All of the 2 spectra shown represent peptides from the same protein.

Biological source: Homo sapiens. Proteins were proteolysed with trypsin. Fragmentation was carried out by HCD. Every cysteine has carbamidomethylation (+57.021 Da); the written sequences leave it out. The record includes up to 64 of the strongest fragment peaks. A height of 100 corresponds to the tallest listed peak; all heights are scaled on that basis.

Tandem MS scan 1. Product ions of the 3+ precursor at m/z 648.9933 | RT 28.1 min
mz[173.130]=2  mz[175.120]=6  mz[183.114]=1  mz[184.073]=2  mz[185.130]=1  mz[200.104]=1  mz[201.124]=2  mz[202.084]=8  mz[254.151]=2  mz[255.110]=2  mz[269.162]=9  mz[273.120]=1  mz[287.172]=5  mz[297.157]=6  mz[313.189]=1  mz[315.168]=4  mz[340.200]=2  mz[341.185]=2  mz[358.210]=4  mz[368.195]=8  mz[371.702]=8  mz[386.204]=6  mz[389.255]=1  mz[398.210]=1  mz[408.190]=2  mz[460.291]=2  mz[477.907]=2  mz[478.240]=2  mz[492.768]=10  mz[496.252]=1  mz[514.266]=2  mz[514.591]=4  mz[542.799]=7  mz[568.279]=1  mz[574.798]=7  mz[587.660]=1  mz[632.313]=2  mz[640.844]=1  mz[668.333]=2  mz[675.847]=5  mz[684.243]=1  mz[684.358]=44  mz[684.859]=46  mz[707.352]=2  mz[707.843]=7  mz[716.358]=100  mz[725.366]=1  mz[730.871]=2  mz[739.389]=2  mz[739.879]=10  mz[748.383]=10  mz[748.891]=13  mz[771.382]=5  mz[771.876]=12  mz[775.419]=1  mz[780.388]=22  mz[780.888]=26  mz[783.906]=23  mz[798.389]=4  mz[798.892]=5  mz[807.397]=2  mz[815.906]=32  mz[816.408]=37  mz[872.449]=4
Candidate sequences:
- GGSLAQPADRQQM[Oxidation]EALTR, 99%
What each peak is:
175.120	y1 +R
389.255	y3 +LT
460.291	y4 +A
574.798	y9^2+
632.313	y10^2+ +D
716.358	y12^2+ +PA
780.388	y13^2+ +Q
815.906	y14^2+ +A
872.449	y15^2+ +L
202.084	b3 +GGS
315.168	b4 +L
386.204	b5 +A
514.266	b6 +Q
542.799	y9-CH4SO^2+
684.358	y12-CH4SO^2+
707.352	y12-H2O^2+
707.843	y12-NH3^2+
748.383	y13-CH4SO^2+
771.382	y13-H2O^2+
771.876	y13-NH3^2+
783.906	y14-CH4SO^2+
807.397	y14-NH3^2+
184.073	b3-H2O
297.157	b4-H2O
368.195	b5-H2O
496.252	b6-H2O
287.172	a4
358.210	a5
173.130	SL-CO internal
183.114	SL-H2O internal
185.130	LA internal
200.104	AQ internal
201.124	SL internal
313.189	LAQ internal
684.859	y12-CH4SO^2+ isotope
748.891	y13-CH4SO^2+ isotope
780.888	y13^2+ isotope
816.408	y14^2+ isotope

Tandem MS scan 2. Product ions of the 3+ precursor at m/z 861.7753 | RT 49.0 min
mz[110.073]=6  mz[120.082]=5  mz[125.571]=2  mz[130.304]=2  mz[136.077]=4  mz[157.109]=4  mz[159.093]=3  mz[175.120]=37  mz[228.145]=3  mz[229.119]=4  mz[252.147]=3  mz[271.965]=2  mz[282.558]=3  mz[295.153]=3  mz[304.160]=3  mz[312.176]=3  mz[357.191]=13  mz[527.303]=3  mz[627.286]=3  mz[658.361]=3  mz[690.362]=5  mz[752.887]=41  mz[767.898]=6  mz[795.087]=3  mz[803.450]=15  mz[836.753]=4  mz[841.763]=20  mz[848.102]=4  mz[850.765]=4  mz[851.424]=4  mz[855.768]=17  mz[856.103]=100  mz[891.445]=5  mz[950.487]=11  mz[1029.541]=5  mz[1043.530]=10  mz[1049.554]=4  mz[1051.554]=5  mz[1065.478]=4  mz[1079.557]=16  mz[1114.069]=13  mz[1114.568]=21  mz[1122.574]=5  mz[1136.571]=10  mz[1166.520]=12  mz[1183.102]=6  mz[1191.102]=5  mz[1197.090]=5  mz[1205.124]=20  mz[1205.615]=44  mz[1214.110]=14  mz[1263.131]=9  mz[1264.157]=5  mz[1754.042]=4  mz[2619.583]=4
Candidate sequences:
- RAEGLYLFENGQRVSFFAWHR, 99%
What each peak is:
175.120	y1 +R
312.176	y2 +H
950.487	y7
1049.554	y8 +V
752.887	y12^2+
1114.069	y18^2+
1214.110	y20^2+ +AE
228.145	b2 +RA
357.191	b3 +E
527.303	b5 +GL
690.362	b6 +Y
803.450	b7 +L
1079.557	b9 +FE
767.898	b13^2+
1043.530	b18^2+
1136.571	b19^2+ +W
1205.124	b20^2+ +H
157.109	y1-H2O
295.153	y2-NH3
1205.615	y20-NH3^2+
855.768	p-H2O^3+
856.103	p-NH3^3+
110.073	imm H
120.082	imm F
136.077	imm Y
159.093	imm W
1114.568	y18^2+ isotope

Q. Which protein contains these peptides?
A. C-type lectin domain family 11 member A (CLEC11A, Q9Y240).

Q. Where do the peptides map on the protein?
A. GGSLAQPADRQQMEALTR (208-225), RAEGLYLFENGQRVSFFAWHR (246-266).

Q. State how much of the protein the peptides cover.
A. 12%, that is 39 of 323 residues.